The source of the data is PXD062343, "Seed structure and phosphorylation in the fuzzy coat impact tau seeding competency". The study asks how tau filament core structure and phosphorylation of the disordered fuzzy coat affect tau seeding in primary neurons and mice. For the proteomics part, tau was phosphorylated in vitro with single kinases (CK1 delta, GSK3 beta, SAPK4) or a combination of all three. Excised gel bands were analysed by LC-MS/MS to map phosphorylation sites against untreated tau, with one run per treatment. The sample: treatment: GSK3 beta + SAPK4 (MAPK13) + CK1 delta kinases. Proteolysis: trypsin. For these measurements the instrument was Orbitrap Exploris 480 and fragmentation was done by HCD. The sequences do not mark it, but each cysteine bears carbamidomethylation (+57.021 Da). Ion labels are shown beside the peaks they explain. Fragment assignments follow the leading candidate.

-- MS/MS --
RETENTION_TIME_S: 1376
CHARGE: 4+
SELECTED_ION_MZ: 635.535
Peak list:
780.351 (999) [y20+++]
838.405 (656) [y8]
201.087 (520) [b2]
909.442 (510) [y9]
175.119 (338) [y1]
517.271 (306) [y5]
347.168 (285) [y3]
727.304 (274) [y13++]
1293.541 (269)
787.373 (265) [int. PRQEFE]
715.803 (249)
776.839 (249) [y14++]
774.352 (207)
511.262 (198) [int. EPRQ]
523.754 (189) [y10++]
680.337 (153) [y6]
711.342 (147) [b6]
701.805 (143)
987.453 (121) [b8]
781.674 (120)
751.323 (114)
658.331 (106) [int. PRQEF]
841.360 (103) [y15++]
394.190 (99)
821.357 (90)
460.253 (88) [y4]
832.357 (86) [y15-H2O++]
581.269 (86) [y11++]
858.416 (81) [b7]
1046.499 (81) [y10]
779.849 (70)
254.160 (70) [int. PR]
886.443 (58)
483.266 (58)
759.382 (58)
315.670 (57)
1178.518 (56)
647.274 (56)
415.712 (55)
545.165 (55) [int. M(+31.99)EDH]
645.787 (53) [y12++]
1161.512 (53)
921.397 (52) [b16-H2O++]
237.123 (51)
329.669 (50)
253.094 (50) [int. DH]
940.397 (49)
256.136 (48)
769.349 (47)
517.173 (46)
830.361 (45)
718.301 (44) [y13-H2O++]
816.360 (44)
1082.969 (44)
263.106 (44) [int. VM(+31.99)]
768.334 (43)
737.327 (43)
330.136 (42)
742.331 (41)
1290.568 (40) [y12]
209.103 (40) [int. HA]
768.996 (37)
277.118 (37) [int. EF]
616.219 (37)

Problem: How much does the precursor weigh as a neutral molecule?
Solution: It comes to 2538.111 Da, via (m/z − 1.00728) × 4.

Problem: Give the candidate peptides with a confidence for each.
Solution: AEPRQEFEVM(+31.99)EDHAGTYGLGDR (highly likely)

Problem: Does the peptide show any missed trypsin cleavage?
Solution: Yes; the enzyme missed 1, after R4.